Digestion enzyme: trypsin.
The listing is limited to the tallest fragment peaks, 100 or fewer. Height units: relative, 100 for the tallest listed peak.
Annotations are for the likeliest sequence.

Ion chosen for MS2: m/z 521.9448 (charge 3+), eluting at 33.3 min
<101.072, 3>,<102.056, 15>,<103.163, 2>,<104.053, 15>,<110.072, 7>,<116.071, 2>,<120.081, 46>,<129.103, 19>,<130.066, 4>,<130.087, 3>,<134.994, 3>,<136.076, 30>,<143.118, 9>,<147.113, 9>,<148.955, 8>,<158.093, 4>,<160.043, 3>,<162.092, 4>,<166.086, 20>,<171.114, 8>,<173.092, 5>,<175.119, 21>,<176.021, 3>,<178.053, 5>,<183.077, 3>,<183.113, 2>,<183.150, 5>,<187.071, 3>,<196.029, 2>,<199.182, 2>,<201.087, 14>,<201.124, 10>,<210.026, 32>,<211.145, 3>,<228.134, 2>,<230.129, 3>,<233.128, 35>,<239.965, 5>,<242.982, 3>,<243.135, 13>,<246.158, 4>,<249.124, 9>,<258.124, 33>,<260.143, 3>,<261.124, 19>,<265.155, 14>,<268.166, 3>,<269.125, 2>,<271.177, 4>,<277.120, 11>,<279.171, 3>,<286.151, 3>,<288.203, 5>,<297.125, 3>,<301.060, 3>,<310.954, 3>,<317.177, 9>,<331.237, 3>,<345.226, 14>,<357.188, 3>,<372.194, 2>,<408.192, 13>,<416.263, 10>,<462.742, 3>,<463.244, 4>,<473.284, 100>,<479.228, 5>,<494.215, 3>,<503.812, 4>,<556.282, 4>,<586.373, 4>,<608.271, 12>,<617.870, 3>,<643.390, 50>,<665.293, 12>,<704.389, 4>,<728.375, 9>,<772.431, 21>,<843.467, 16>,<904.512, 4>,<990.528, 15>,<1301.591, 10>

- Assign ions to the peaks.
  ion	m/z
y1	175.119
y2	246.158
y3	345.226
y4	416.263
y5	473.284
y6	586.373
y7	643.390
y8	772.431
y9	843.467
y10	990.528
b2	201.087
y1-NH3	158.093
b2-H2O	183.077
b5-H2O	556.282
a1	102.056
a2	173.092
GL-CO internal	143.118
GL internal	171.114
IP-CO internal	183.150
EG internal	187.071
IP internal	211.145
GLG internal	228.134
PY-CO internal	233.128
PY internal	261.124
PYF internal	408.192
PYFA internal	479.228
PYFAE internal	608.271
PYFAEG internal	665.293
imm. F	120.081
imm. Y	136.076

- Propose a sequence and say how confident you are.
  EAIPYFAEGLGAVAR (prob. 99%)

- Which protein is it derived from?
  phosphoglucomutase (alpha-D-glucose-1,6-bisphosphate-dependent) (ACA1_042250, L8GV41), residues 319 to 333.

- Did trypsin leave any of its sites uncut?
  None present.

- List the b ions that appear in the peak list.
  b2.